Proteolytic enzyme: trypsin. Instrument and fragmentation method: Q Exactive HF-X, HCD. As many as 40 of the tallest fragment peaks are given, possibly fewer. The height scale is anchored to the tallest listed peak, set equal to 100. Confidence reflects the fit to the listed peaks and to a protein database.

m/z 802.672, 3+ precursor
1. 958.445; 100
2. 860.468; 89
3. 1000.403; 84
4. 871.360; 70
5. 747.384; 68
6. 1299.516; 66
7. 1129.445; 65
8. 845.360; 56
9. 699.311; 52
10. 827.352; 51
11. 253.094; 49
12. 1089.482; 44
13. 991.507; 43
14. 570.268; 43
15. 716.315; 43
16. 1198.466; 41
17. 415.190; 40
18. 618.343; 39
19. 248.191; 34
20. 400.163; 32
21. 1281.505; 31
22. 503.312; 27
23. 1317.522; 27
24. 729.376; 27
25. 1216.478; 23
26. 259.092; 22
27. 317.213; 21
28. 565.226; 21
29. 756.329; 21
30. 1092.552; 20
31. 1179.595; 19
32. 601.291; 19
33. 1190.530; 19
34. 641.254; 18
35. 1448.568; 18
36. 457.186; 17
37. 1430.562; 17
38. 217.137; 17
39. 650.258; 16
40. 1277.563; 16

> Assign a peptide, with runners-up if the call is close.
DHFGLEGDEESTMLEDSVS(ph)PK(+4)
Confidence: very strong

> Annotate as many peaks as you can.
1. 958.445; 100 y8
2. 860.468; 89 y8-H3PO4
3. 1000.403; 84 b9
4. 871.360; 70 b8
5. 747.384; 68 y7-H3PO4
6. 1299.516; 66 b12-H2O
7. 1129.445; 65 b10
8. 845.360; 56 y7
9. 699.311; 52 b6
10. 827.352; 51 y7-H2O
11. 253.094; 49 b2
12. 1089.482; 44 y9
13. 991.507; 43 y9-H3PO4
14. 570.268; 43 b5
15. 716.315; 43 y6
16. 1198.466; 41 b11-H2O
17. 415.190; 40 y3
18. 618.343; 39 y6-H3PO4
19. 248.191; 34 y2
20. 400.163; 32 b3
21. 1281.505; 31 unknown
22. 503.312; 27 y5-H3PO4
23. 1317.522; 27 b12
24. 729.376; 27 unknown
25. 1216.478; 23 b11
26. 259.092; 22 EE internal
27. 317.213; 21 y3-H3PO4
28. 565.226; 21 b10 2+
29. 756.329; 21 b7
30. 1092.552; 20 y10-H3PO4
31. 1179.595; 19 y11-H3PO4
32. 601.291; 19 y5
33. 1190.530; 19 y10
34. 641.254; 18 unknown
35. 1448.568; 18 b13
36. 457.186; 17 b4
37. 1430.562; 17 b13-H2O
38. 217.137; 17 unknown
39. 650.258; 16 b12-H2O 2+
40. 1277.563; 16 y11

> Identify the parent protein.
Talin-1 (TLN1, Q9Y490), residues 407 to 427.